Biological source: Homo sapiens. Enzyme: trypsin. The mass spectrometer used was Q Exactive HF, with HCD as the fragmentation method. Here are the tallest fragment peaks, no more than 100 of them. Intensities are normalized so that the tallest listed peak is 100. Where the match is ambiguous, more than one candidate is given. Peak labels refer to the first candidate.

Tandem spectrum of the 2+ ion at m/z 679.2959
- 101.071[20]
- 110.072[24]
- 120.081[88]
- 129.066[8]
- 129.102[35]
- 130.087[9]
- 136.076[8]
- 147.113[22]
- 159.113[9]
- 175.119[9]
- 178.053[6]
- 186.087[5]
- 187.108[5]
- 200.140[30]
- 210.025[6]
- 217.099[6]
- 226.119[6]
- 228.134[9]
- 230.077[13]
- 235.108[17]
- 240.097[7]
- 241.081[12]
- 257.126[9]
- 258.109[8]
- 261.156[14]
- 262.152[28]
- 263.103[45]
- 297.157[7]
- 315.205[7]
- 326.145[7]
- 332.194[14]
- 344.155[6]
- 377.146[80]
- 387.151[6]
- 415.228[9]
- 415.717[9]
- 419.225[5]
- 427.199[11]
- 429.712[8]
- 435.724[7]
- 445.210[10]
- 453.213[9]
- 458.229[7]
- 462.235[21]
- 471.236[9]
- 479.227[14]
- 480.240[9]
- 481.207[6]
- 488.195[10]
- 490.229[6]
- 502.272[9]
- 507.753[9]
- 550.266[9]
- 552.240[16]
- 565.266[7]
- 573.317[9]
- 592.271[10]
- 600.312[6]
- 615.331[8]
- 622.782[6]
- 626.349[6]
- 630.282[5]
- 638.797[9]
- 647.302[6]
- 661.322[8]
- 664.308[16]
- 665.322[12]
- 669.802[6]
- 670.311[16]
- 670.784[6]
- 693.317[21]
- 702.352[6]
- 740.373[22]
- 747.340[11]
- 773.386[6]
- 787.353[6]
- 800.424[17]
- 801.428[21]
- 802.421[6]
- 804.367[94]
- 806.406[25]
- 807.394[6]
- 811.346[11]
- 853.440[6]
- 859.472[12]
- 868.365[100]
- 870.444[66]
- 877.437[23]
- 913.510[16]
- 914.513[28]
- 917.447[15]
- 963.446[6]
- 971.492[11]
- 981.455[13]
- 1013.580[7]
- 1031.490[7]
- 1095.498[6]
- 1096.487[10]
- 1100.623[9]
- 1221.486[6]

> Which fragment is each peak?
120.081 is Imm-F; 129.102 is y1-H2O; 130.087 is y1-NH3; 147.113 is y1; 235.108 is a2; 261.156 is y2; 263.103 is b2; 332.194 is y3; 377.146 is b3; 415.228 is y4-CH4SO; 462.235 is a4; 479.227 is y4; 490.229 is b4; 550.266 is y5; 600.312 is y6-CH4SO; 647.302 is parent-CH4SO(2+); 664.308 is y6; 670.784 is parent-NH3(2+); 804.367 is y8-CH4SO; 811.346 is y7; 868.365 is y8; 917.447 is y9-CH4SO; 981.455 is y9; 1031.490 is y10-CH4SO; 1095.498 is y10

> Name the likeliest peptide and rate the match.
FDNIGM(ox)NAM(ox)ANK
Confidence: secure
Lower-ranked matches: n/a

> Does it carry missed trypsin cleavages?
Missed cleavages: none.

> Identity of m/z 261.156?
m/z 261.156 corresponds to y2, i.e. the last 2 residues (NK), charge 1+.